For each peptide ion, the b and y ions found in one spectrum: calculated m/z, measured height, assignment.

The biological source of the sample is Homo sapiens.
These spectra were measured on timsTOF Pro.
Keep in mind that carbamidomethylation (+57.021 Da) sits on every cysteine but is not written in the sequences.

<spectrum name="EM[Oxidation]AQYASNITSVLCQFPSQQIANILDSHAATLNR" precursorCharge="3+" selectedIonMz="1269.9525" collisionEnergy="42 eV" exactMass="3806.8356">
<data>
  <ion mz="402.246" intensity="0.598" ion="y3+"/>
  <ion mz="476.181" intensity="0.413" ion="b4+"/>
  <ion mz="662.852" intensity="0.804" ion="y12++"/>
  <ion mz="710.281" intensity="0.576" ion="b6+"/>
  <ion mz="797.313" intensity="0.620" ion="b7+"/>
  <ion mz="818.942" intensity="1.000" ion="y15++"/>
  <ion mz="975.014" intensity="0.652" ion="y18++"/>
  <ion mz="1024.440" intensity="0.261" ion="b9+"/>
  <ion mz="1048.548" intensity="0.663" ion="y19++"/>
  <ion mz="1112.577" intensity="0.609" ion="y20++"/>
  <ion mz="1249.134" intensity="0.424" ion="y22++"/>
  <ion mz="1298.669" intensity="0.598" ion="y23++"/>
  <ion mz="1506.272" intensity="0.717" ion="y27++"/>
</data>
</spectrum>

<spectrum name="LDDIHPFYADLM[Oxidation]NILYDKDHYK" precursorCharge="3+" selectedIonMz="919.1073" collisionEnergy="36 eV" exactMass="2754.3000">
<data>
  <ion mz="310.176" intensity="0.516" ion="y2+"/>
  <ion mz="344.145" intensity="0.305" ion="b3+"/>
  <ion mz="447.235" intensity="0.958" ion="y3+"/>
  <ion mz="484.727" intensity="0.453" ion="y7++"/>
  <ion mz="541.269" intensity="0.463" ion="y8++"/>
  <ion mz="594.272" intensity="0.684" ion="b10++"/>
  <ion mz="594.288" intensity="0.979" ion="b5+"/>
  <ion mz="690.357" intensity="0.621" ion="y5+"/>
  <ion mz="724.332" intensity="0.505" ion="b12++"/>
  <ion mz="781.353" intensity="0.842" ion="b13++"/>
  <ion mz="784.893" intensity="0.631" ion="y12++"/>
  <ion mz="805.384" intensity="0.474" ion="y6+"/>
  <ion mz="968.447" intensity="0.526" ion="y7+"/>
  <ion mz="1072.510" intensity="0.653" ion="b9+"/>
  <ion mz="1081.517" intensity="1.000" ion="y17++"/>
  <ion mz="1081.531" intensity="0.537" ion="y8+"/>
  <ion mz="1150.046" intensity="0.274" ion="y18++"/>
  <ion mz="1223.573" intensity="0.463" ion="b20++"/>
  <ion mz="1308.658" intensity="0.474" ion="y10+"/>
</data>
</spectrum>

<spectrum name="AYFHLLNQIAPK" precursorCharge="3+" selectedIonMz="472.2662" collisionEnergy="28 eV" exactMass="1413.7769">
<data>
  <ion mz="244.166" intensity="0.818" ion="y2+"/>
  <ion mz="315.203" intensity="1.000" ion="y3+"/>
  <ion mz="382.176" intensity="0.465" ion="b3+"/>
  <ion mz="428.287" intensity="0.455" ion="y4+"/>
  <ion mz="494.256" intensity="0.788" ion="b8++"/>
  <ion mz="517.311" intensity="0.939" ion="y9++"/>
  <ion mz="519.235" intensity="0.565" ion="b4+"/>
  <ion mz="556.345" intensity="0.909" ion="y5+"/>
  <ion mz="590.846" intensity="0.717" ion="y10++"/>
  <ion mz="632.319" intensity="0.515" ion="b5+"/>
  <ion mz="670.388" intensity="0.242" ion="y6+"/>
  <ion mz="745.403" intensity="0.545" ion="b6+"/>
  <ion mz="783.472" intensity="0.273" ion="y7+"/>
  <ion mz="859.446" intensity="0.273" ion="b7+"/>
</data>
</spectrum>

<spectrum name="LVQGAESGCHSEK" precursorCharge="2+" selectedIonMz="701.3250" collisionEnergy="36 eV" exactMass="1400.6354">
<data>
  <ion mz="213.160" intensity="1.000" ion="b2+"/>
  <ion mz="500.246" intensity="0.737" ion="y4+"/>
  <ion mz="660.277" intensity="0.275" ion="y5+"/>
  <ion mz="685.352" intensity="0.550" ion="b7+"/>
  <ion mz="717.298" intensity="0.500" ion="y6+"/>
  <ion mz="804.331" intensity="0.462" ion="y7+"/>
  <ion mz="933.373" intensity="0.513" ion="y8+"/>
  <ion mz="1004.410" intensity="0.812" ion="y9+"/>
  <ion mz="1061.432" intensity="0.625" ion="y10+"/>
  <ion mz="1189.490" intensity="0.587" ion="y11+"/>
  <ion mz="1288.559" intensity="0.600" ion="y12+"/>
</data>
</spectrum>

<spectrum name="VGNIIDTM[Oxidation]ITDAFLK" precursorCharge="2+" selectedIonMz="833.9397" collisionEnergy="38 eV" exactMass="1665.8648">
<data>
  <ion mz="260.197" intensity="0.273" ion="y2+"/>
  <ion mz="271.140" intensity="1.000" ion="b3+"/>
  <ion mz="384.224" intensity="0.573" ion="b4+"/>
  <ion mz="407.265" intensity="0.184" ion="y3+"/>
  <ion mz="478.302" intensity="0.333" ion="y4+"/>
  <ion mz="497.308" intensity="0.539" ion="b5+"/>
  <ion mz="593.329" intensity="0.483" ion="y5+"/>
  <ion mz="612.335" intensity="0.171" ion="b6+"/>
  <ion mz="694.377" intensity="0.406" ion="y6+"/>
  <ion mz="713.383" intensity="0.209" ion="b7+"/>
  <ion mz="807.461" intensity="0.201" ion="y7+"/>
  <ion mz="860.418" intensity="0.197" ion="b8+"/>
  <ion mz="954.496" intensity="0.239" ion="y8+"/>
  <ion mz="1055.544" intensity="0.098" ion="y9+"/>
  <ion mz="1170.571" intensity="0.188" ion="y10+"/>
  <ion mz="1260.614" intensity="0.214" ion="b12+"/>
  <ion mz="1283.655" intensity="0.137" ion="y11+"/>
</data>
</spectrum>

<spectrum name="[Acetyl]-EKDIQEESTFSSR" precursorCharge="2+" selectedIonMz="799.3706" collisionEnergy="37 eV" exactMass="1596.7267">
<data>
  <ion mz="300.155" intensity="0.633" ion="b2+"/>
  <ion mz="349.183" intensity="0.544" ion="y3+"/>
  <ion mz="415.182" intensity="0.962" ion="b3+"/>
  <ion mz="496.251" intensity="0.937" ion="y4+"/>
  <ion mz="528.266" intensity="1.000" ion="b4+"/>
  <ion mz="597.299" intensity="0.975" ion="y5+"/>
  <ion mz="656.325" intensity="0.607" ion="b5+"/>
  <ion mz="684.331" intensity="0.279" ion="y6+"/>
  <ion mz="785.368" intensity="0.633" ion="b6+"/>
  <ion mz="813.374" intensity="0.987" ion="y7+"/>
  <ion mz="942.416" intensity="0.127" ion="y8+"/>
  <ion mz="1001.442" intensity="0.899" ion="b8+"/>
  <ion mz="1070.475" intensity="0.468" ion="y9+"/>
  <ion mz="1183.559" intensity="0.127" ion="y10+"/>
  <ion mz="1298.586" intensity="0.152" ion="y11+"/>
</data>
</spectrum>